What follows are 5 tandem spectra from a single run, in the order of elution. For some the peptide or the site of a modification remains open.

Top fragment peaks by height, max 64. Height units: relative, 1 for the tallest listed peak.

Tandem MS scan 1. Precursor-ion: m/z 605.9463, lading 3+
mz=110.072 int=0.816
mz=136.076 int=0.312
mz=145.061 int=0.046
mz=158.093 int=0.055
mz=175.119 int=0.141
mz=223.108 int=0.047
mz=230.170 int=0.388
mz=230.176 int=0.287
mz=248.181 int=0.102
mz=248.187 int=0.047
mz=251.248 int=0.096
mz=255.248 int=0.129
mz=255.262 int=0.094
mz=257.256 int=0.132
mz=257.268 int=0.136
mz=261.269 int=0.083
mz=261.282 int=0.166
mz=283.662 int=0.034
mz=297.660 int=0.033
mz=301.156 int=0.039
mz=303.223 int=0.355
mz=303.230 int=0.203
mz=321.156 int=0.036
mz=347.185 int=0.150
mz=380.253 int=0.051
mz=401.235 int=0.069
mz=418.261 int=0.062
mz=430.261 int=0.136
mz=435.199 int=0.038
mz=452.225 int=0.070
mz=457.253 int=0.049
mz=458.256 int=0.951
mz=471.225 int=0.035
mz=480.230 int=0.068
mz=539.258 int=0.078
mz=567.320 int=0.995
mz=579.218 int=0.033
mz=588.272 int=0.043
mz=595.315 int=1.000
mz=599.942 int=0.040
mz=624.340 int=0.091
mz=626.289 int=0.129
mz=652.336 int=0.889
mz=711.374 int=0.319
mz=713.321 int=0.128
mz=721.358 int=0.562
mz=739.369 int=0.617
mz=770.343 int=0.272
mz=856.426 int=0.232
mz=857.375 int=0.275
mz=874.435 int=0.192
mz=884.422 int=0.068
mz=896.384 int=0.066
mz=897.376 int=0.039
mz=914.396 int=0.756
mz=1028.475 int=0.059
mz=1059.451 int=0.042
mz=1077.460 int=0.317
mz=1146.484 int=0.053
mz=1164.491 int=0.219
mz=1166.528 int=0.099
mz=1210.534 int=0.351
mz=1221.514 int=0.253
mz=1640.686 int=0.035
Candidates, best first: {"(tmt)-GGGGHGSYGSGSSSGGYR": "99%"}
Annotation:
110.07,imm(H)
136.08,imm(Y)
145.06,internal-GS
158.09,y(1)-NH3
175.12,y(1)
230.17,whole tag
321.16,y(2)-NH3
401.24,b(3)
430.26,a(4)
435.20,y(4)-NH3
452.23,y(4)
458.26,b(4)
471.23,b(9)-H2O++
480.23,b(9)++
539.26,y(5)
567.32,a(5)
595.32,b(5)
599.94,precursor-H2O+++
624.34,a(6)
626.29,y(6)
652.34,b(6)
711.37,a(7)
713.32,y(7)
721.36,b(7)-H2O
739.37,b(7)
770.34,y(8)
857.38,y(9)
884.42,b(8)-H2O
896.38,y(10)-H2O
897.38,y(10)-NH3
914.40,y(10)
1028.48,b(10)-H2O
1059.45,y(11)-H2O
1077.46,y(11)
1146.48,y(12)-H2O
1164.49,y(12)
1221.51,y(13)

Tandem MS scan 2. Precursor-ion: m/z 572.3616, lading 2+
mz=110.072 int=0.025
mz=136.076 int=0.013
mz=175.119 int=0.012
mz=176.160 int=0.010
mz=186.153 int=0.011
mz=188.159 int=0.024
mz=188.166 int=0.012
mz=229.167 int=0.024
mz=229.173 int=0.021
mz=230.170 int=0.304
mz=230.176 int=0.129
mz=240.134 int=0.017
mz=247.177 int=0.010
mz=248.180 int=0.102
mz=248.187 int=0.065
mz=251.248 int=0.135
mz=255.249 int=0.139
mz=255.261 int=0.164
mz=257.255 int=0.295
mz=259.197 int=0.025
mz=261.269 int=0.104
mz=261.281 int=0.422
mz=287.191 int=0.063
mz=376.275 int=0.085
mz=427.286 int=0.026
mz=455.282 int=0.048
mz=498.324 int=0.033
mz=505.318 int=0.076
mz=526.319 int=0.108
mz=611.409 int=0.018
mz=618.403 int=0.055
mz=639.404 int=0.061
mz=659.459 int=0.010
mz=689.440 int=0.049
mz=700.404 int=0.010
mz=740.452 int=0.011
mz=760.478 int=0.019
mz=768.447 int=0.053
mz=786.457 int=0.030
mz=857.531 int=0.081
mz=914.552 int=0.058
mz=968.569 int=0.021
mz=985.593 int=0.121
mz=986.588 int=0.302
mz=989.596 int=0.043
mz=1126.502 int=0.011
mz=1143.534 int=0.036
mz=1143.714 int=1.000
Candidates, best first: {"(tmt)-GPAAIQ(deam)K(tmt)": "99%"}
Annotation:
230.17,whole tag
259.20,a(1)
287.19,b(1)
376.28,y(1)
427.29,a(3)
455.28,b(3)
498.32,a(4)
505.32,y(2)
526.32,b(4)
611.41,a(5)
618.40,y(3)
639.40,b(5)
689.44,y(4)
740.45,a(6)
760.48,y(5)
768.45,b(6)
857.53,y(6)
1143.71,precursor

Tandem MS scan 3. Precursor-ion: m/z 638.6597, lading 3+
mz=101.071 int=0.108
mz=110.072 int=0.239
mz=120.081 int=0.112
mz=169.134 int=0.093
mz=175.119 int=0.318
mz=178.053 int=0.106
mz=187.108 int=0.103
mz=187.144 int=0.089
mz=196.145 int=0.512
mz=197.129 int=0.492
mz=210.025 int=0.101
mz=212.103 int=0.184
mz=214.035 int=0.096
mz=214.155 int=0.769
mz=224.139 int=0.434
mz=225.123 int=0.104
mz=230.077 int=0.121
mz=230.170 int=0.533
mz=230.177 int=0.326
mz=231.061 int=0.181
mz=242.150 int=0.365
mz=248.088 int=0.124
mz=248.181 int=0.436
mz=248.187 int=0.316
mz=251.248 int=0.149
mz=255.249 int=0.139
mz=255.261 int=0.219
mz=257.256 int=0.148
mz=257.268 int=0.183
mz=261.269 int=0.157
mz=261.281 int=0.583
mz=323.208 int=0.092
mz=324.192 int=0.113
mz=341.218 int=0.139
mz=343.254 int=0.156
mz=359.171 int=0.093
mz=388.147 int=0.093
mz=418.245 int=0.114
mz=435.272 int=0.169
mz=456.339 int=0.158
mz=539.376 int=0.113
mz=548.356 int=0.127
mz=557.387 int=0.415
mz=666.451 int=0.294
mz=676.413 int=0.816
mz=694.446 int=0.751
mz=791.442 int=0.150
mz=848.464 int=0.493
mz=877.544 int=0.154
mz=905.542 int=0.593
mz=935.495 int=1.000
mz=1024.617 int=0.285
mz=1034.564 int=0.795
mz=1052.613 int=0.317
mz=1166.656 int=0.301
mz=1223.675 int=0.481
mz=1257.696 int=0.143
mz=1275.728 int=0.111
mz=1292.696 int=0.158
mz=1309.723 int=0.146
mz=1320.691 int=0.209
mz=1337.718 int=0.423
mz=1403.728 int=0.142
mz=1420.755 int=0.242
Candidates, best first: {"(tmt)-IITHPNFNGNTLDND": "99%"}
Annotation:
110.07,imm(H)
120.08,imm(F)
230.08,y(2)-H2O
230.17,whole tag
231.06,y(2)-NH3
248.09,y(2)
343.25,b(1)
359.17,internal-PNF
456.34,b(2)
539.38,b(3)-H2O
557.39,b(3)
666.45,a(4)
694.45,b(4)
877.54,a(6)
905.54,b(6)
1024.62,a(7)
1052.61,b(7)
1166.66,b(8)
1223.68,b(9)
1309.72,a(10)
1320.69,b(10)-NH3
1337.72,b(10)
1420.76,b(11)-H2O

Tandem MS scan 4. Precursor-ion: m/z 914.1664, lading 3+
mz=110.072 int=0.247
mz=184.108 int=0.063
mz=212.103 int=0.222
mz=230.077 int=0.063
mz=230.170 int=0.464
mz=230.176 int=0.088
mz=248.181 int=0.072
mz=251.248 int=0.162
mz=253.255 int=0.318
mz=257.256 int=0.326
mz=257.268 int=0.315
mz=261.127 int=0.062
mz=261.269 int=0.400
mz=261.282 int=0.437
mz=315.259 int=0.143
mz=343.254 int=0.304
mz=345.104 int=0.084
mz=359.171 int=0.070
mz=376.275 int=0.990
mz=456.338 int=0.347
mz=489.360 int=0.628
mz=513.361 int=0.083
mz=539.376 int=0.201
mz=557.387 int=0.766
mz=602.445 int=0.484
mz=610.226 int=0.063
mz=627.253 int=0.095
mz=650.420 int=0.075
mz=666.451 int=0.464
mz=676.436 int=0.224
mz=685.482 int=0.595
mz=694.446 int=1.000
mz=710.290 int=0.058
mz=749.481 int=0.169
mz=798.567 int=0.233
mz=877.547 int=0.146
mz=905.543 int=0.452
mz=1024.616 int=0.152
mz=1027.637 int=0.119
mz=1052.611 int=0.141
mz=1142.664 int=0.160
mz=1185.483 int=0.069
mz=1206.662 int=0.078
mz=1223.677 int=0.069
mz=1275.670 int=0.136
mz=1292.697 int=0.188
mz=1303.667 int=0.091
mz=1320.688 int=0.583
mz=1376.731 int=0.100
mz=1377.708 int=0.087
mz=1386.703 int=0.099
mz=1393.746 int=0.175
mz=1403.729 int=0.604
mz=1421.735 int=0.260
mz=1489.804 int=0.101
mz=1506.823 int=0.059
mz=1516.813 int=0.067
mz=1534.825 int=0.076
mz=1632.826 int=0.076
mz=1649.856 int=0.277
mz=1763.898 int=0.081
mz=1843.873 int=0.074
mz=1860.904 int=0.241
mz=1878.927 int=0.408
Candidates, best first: {"(tmt)-IITHPNFNGN(-nh3)TLDNDIM(ox)LIK(tmt)": "70%"}
Annotation:
110.07,imm(H)
184.11,internal-PN-CO
212.10,internal-PN
230.08,internal-DN
230.17,whole tag
261.13,internal-IM(ox)
315.26,a(1)
343.25,b(1)
345.10,internal-DND
359.17,internal-PNF
376.28,y(1)
456.34,b(2)
489.36,y(2)
539.38,b(3)-H2O
557.39,b(3)
602.45,y(3)
627.25,internal-PNFNGN(-nh3)
666.45,a(4)
676.44,b(4)-H2O
685.48,y(4)-CH4SO
694.45,b(4)
749.48,y(4)
798.57,y(5)-CH4SO
877.55,a(6)
905.54,b(6)
1024.62,a(7)
1027.64,y(7)-CH4SO
1052.61,b(7)
1142.66,y(8)-CH4SO
1206.66,y(8)
1223.68,b(9)
1292.70,a(10)
1303.67,b(10)-NH3
1320.69,b(10)
1393.75,a(11)
1403.73,b(11)-H2O
1421.74,b(11)
1506.82,a(12)
1516.81,b(12)-H2O
1534.83,b(12)
1632.83,b(13)-NH3
1649.86,b(13)
1763.90,b(14)
1860.90,b(15)-H2O
1878.93,b(15)

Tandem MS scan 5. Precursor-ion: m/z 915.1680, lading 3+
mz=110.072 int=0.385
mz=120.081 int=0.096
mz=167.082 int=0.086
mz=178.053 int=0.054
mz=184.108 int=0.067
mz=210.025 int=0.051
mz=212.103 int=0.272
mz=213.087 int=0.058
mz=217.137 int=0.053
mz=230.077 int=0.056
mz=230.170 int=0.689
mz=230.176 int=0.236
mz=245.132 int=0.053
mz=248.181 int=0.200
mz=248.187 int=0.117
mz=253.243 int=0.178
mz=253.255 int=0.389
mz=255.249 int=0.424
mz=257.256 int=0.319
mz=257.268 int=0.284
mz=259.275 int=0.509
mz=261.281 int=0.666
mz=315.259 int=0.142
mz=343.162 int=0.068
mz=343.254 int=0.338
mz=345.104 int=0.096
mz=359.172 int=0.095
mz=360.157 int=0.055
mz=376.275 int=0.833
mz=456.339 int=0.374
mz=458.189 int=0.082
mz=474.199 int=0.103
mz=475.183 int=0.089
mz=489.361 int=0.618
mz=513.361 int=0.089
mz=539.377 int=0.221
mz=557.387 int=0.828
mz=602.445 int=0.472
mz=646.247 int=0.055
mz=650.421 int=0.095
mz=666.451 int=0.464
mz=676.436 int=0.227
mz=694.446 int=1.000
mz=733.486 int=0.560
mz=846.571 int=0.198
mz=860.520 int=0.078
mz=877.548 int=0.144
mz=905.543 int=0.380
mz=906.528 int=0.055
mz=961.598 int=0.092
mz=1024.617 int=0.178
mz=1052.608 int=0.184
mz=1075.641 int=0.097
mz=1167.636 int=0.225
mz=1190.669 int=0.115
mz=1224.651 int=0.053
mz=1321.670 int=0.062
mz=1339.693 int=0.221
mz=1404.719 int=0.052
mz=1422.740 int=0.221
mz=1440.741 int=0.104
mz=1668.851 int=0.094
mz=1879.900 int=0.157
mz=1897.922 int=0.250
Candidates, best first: {"(tmt)-IITHPNFN(deam)GN(deam)TLDNDIMLIK(tmt)": "98%"}
Annotation:
110.07,imm(H)
120.08,imm(F)
184.11,internal-PN-CO
212.10,internal-PN
217.14,internal-IM-CO
230.08,internal-DN
230.17,whole tag
245.13,internal-IM
315.26,a(1)
343.16,internal-LDN
343.25,b(1)
345.10,internal-DND
359.17,internal-PNF
360.16,internal-DIM
376.28,y(1)
456.34,b(2)
458.19,internal-LDND
474.20,internal-PNFN(deam)
489.36,y(2)
539.38,b(3)-H2O
557.39,b(3)
602.45,y(3)
646.25,internal-PNFN(deam)GN(deam)
666.45,a(4)
676.44,b(4)-H2O
694.45,b(4)
733.49,y(4)
846.57,y(5)
877.55,a(6)
905.54,b(6)
961.60,y(6)
1024.62,a(7)
1052.61,b(7)
1075.64,y(7)
1167.64,b(8)
1190.67,y(8)
1224.65,b(9)
1321.67,b(10)-H2O
1339.69,b(10)
1440.74,b(11)
1668.85,b(13)
1879.90,b(15)-H2O
1897.92,b(15)

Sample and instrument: In terms of species, the sample is from Spondylus gaederopus. Sample details: material: shell powder; extract: intracrystalline proteins, acid-soluble and acid-insoluble matrix combined; treatment: artificial ageing by heating at 110 °C; tmt channels: heating times 0, 1, 2, 4, 8, 16, 24, 48, 96, 240 h plus blank. The sample was digested using trypsin. Instrument for these spectra: Q Exactive HF.